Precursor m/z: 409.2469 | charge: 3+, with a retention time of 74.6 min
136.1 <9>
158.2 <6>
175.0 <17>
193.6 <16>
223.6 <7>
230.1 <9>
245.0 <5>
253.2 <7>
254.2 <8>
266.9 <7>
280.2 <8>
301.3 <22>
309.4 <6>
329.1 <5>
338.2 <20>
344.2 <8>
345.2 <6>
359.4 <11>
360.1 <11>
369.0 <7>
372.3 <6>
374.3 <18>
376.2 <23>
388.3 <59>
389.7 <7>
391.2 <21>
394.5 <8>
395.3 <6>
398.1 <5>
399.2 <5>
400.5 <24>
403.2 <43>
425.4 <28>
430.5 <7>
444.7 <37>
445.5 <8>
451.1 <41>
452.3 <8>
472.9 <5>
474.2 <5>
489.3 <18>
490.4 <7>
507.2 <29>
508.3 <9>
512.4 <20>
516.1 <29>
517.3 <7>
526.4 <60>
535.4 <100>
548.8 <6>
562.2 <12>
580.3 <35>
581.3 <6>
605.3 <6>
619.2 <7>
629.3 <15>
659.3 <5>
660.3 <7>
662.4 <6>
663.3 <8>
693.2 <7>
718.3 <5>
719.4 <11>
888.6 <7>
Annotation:
b6²⁺: 526.4
b4²⁺: 388.3
p-H2O³⁺: 403.2
y3: 451.1
b5²⁺: 444.7
y4: 580.3
y2: 338.2
y1: 175.0
b1²⁺: 193.6
b3-NH3: 629.3
y4-H2O: 562.2
immonium Y: 136.1
y3 iso1: 452.3
y5: 693.2
b5: 888.6
y4 iso1: 581.3
Interpretation: (+229.16)-RFIELYR
Probability: 99%
Molecular formula: C55[13C]4H93N14[15N]O13 | Mass error: +0.6 ppm | Bond coverage: 6 of 6 | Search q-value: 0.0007 | Measured neutral mass: 1224.719 Da | Residues whose order the peaks leave open: none

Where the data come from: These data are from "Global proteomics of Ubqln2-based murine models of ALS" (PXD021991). Species in the dataset: Homo sapiens and Mus musculus. Experimental condition: material: hippocampus; tmt channels: Ubqln2 knockout and wild type littermates mixed; method: TMT10-plex SPS-MS3, Orbitrap Fusion; fraction: 4. The digesting enzyme was trypsin. The data were collected using CID fragmentation. Fragment m/z values are accurate only to about 0.5.